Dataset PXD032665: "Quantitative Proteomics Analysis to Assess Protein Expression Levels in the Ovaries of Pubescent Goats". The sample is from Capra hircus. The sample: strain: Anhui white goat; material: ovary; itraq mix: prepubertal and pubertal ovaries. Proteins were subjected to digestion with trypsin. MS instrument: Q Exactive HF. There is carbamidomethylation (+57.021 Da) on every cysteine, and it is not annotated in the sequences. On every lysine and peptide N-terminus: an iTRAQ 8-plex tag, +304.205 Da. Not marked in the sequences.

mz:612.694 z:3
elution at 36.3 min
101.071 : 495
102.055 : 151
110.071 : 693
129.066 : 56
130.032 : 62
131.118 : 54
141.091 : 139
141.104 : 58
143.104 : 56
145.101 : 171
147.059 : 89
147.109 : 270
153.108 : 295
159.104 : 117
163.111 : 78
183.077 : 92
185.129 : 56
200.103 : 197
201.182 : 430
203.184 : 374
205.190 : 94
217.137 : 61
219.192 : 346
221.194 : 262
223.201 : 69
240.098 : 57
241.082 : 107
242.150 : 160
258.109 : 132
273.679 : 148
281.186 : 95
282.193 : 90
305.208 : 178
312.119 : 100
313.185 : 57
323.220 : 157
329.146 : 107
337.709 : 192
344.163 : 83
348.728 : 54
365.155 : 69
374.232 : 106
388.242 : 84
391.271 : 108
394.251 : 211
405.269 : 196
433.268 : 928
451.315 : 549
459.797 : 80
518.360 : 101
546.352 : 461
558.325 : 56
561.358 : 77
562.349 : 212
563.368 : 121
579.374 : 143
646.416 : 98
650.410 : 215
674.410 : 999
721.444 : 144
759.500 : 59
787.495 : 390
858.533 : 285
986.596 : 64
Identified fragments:
* 451.315 = y1+
* 579.374 = y2+
* 650.410 = y3+
* 721.444 = y4+
* 433.268 = b1+
* 546.352 = b2+
* 674.410 = b3+
* 787.495 = b4+
* 858.533 = b5+
* 986.596 = b6+
* 562.349 = y2-NH3+
* 405.269 = a1+
* 518.360 = a2+
* 646.416 = a3+
* 759.500 = a4+
* 313.185 = QLA internal
* 329.146 = AQE internal
* 101.071 = Imm-Q
* 102.055 = Imm-E
* 305.208 = cleaved tag
Peptide: QLQLAQEAAQK
Reliability: secure
Other candidates: nothing close
Elemental formula: C66[13C]14H138N22[15N]2O24
Matched intensity: 48%
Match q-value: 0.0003
Measured neutral mass: 1835.060 Da